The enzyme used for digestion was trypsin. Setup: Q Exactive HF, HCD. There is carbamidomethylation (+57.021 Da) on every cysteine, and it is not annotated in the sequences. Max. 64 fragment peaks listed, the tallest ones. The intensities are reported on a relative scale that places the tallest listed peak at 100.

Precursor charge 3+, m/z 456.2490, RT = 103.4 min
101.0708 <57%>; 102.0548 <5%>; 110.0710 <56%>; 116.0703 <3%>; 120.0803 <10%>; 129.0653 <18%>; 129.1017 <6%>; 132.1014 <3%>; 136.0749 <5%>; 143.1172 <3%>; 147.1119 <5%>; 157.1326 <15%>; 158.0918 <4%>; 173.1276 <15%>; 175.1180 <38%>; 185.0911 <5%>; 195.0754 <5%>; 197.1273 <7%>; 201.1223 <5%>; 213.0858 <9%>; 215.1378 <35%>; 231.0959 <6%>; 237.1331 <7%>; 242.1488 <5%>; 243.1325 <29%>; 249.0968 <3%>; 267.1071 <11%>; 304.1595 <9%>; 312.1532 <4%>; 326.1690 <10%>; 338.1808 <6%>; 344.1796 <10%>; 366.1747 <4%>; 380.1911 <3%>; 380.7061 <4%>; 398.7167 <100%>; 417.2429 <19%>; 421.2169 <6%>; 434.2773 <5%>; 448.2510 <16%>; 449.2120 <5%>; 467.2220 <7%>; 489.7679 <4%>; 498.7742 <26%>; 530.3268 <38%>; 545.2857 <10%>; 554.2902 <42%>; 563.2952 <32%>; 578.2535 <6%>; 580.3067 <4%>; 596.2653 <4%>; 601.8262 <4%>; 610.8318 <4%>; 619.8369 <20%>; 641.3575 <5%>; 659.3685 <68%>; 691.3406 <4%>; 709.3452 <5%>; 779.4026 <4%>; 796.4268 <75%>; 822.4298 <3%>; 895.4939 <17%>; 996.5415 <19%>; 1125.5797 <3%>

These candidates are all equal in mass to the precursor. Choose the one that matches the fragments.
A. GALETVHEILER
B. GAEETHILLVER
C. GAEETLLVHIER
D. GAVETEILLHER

(A)
Matched fragment ions of the b and y series: 16 for A, 4 for B, 5 for C and 4 for D.

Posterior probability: 99%
Annotated peaks:
101.0708,a2
102.0548,Imm-E
110.0710,Imm-H
129.0653,b2
158.0918,y1-NH3
173.1276,internal TV-CO
175.1180,y1
201.1223,internal TV
213.0858,internal ET-H2O
215.1378,internal LE-CO
231.0959,internal ET
237.1331,internal VH
242.1488,b3
243.1325,internal LE
249.0968,internal HE-H2O
267.1071,internal HE
304.1595,y2
326.1690,internal LET-H2O
338.1808,internal TVH
344.1796,internal LET
366.1747,internal VHE
380.1911,internal HEI
398.7167,y6^2
417.2429,y3
448.2510,y7^2
467.2220,internal ETVH
489.7679,y8-H2O^2
498.7742,y8^2
530.3268,y4
554.2902,y9-H2O^2
563.2952,y9^2
610.8318,y10-H2O^2
619.8369,y10^2
641.3575,y5-H2O
659.3685,y5
779.4026,y6-NH3
796.4268,y6
895.4939,y7
996.5415,y8
1125.5797,y9